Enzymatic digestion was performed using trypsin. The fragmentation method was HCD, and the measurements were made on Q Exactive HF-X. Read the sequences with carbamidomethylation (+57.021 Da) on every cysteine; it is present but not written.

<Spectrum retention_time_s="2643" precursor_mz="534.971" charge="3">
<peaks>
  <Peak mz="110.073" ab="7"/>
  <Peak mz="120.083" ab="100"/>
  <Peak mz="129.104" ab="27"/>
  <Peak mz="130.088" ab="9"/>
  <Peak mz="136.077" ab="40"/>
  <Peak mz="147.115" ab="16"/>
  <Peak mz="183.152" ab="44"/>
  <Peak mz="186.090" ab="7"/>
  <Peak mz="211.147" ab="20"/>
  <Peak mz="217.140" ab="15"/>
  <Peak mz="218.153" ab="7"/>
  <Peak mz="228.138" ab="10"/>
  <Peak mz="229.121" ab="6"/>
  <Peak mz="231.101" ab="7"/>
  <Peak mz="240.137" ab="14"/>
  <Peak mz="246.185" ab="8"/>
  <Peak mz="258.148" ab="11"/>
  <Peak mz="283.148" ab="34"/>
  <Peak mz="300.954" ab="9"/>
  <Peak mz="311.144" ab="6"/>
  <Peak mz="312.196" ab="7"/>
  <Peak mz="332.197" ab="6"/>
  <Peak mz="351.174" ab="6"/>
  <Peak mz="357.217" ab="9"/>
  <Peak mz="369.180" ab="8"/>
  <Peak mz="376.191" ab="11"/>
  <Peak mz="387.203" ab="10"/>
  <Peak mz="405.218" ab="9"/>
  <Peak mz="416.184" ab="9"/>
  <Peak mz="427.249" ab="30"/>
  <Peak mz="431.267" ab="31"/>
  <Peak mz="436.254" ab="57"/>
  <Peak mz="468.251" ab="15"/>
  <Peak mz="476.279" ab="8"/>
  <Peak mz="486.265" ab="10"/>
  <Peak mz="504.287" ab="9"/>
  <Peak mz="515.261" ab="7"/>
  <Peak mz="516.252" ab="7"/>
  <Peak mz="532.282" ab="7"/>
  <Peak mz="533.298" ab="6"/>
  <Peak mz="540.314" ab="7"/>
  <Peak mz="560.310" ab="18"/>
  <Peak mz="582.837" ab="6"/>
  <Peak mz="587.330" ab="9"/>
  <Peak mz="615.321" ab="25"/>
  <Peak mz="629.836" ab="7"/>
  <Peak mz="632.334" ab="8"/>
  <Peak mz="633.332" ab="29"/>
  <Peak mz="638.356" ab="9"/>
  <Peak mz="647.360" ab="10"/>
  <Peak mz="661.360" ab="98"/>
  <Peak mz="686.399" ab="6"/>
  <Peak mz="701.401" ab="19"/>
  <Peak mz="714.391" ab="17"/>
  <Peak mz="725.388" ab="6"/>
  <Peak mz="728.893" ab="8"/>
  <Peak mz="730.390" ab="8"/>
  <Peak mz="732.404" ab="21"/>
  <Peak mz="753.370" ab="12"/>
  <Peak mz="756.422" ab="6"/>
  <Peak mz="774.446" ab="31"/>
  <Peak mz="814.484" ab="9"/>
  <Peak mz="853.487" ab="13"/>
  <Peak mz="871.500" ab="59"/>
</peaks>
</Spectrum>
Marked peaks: Imm-F = 120.083 | y1-H2O = 129.104 | y1-NH3 = 130.088 | y1 = 147.115 | internal PL-CO = 183.152 | internal GQ = 186.090 | internal PL = 211.147 | internal QV = 228.138 | internal EV = 229.121 | internal TE = 231.101 | b2-H2O = 240.137 | y2 = 246.185 | b2 = 258.148 | internal PLT = 312.196 | y3-NH3 = 357.217 | b3-H2O = 369.180 | internal EVF = 376.191 | internal TEGQ = 416.184 | y8-H2O²⁺ = 427.249 | y4 = 431.267 | y8²⁺ = 436.254 | b4-H2O = 468.251 | b4 = 486.265 | internal KEVF = 504.287 | y5 = 560.310 | b5 = 633.332 | y6 = 661.360 | b6-H2O = 714.391 | b13²⁺ = 728.893 | b6 = 732.404 | y7 = 774.446 | y8-H2O = 853.487 | y8 = 871.500
Match: EKEVFVPLTEGQVK
Certainty: high, 99%
PTMs: none | Formula: C73H119N17O23 | Share of listed intensity explained: 70% | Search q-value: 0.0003 | Protein: Cysteine--tRNA ligase (cysS, A0AAW9JV84) | Protein positions: 11-24 | Observed mass: 1601.891 Da | Order taken from the database: E1-K2, E3-V4, G11-Q12